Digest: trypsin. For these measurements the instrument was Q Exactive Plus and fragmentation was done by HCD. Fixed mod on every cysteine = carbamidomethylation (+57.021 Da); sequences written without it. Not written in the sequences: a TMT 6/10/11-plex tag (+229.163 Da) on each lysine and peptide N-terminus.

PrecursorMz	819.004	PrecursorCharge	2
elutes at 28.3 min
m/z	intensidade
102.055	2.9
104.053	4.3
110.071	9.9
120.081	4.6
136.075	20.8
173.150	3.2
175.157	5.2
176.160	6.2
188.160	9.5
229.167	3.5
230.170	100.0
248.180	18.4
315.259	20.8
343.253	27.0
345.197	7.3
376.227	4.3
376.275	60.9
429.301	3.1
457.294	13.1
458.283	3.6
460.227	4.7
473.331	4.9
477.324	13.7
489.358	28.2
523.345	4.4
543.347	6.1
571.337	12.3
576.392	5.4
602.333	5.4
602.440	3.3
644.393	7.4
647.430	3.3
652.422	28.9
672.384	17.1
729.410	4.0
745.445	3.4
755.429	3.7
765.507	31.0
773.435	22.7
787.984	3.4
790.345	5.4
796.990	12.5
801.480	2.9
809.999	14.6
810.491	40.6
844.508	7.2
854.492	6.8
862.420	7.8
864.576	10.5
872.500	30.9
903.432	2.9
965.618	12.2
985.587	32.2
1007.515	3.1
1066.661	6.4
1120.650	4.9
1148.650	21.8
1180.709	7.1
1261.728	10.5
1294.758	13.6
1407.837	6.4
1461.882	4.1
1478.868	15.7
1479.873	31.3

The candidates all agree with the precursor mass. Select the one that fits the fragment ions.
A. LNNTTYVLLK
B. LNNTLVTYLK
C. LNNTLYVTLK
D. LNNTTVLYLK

LNNTTVLYLK (D). Count the b and y ions that match: 15 for A, 14 for B, 12 for C and 18 for D.

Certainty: firm
Peaks accounted for: 136.075 imm. Y; 230.170 cleaved tag; 315.259 a1+; 343.253 b1+; 376.275 y1+; 429.301 a2+; 457.294 b2+; 489.358 y2+; 543.347 a3+; 571.337 b3+; 644.393 a4+; 652.422 y3+; 672.384 b4+; 755.429 b5-H2O+; 765.507 y4+; 773.435 b5+; 809.999 parent-H2O++; 810.491 parent-NH3++; 844.508 a6+; 854.492 b6-H2O+; 864.576 y5+; 872.500 b6+; 965.618 y6+; 985.587 b7+; 1066.661 y7+; 1120.650 a8+; 1148.650 b8+; 1180.709 y8+; 1261.728 b9+; 1294.758 y9+